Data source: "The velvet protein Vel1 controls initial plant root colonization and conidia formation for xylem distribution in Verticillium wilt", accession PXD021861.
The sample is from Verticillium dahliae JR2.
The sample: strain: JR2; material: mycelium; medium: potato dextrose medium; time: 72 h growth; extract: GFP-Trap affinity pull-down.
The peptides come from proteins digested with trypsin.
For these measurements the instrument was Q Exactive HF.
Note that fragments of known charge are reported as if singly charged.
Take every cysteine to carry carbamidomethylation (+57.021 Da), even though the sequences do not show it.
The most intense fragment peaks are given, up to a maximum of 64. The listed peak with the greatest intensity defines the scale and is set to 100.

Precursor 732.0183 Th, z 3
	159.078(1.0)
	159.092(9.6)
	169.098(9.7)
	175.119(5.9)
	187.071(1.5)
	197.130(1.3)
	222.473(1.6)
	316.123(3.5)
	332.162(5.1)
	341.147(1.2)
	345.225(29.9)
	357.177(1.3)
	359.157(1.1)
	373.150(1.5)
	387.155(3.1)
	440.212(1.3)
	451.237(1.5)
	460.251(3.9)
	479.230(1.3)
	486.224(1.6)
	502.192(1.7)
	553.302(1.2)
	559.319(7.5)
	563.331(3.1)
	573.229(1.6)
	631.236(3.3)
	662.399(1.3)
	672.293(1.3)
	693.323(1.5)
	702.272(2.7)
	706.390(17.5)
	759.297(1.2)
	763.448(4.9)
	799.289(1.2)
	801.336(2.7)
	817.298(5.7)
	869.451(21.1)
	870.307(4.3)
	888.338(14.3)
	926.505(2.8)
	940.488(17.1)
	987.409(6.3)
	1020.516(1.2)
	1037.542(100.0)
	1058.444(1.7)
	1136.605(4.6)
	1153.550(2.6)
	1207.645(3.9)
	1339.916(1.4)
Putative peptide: ADWEAEDAVAVPAYFVDGIR
Certainty: 0.99
Modified residues: none | Molecular formula: C100H144N24O32 | Theoretical neutral mass: 2193.0378 Da | Precursor error: -2.2 ppm | Matched intensity: 86% | Bond coverage: 17 of 19 | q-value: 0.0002 | Source protein: 4-nitrophenylphosphatase (BJF96_g9198, A0AA44WEC1) | Residues: 279-298 | Neutral mass: 2193.033 Da
Ion assignments: a2 (159.078), W immonium (159.092), int. PA (169.098), y1 (175.119), b2 (187.071), int. VP (197.130), int. PAY (332.162), y3 (345.225), int. DAVA (357.177), b3 (373.150), y4 (460.251), int. PAYF (479.230), b4 (502.192), y5 (559.319), b5 (573.229), int. PAYFVD (693.323), b6 (702.272), y6 (706.390), b7-H2O (799.289), b7 (817.298), y7 (869.451), b8 (888.338), y8 (940.488), b9 (987.409), y9-NH3 (1020.516), y9 (1037.542), b10 (1058.444), y10 (1136.605), y11 (1207.645)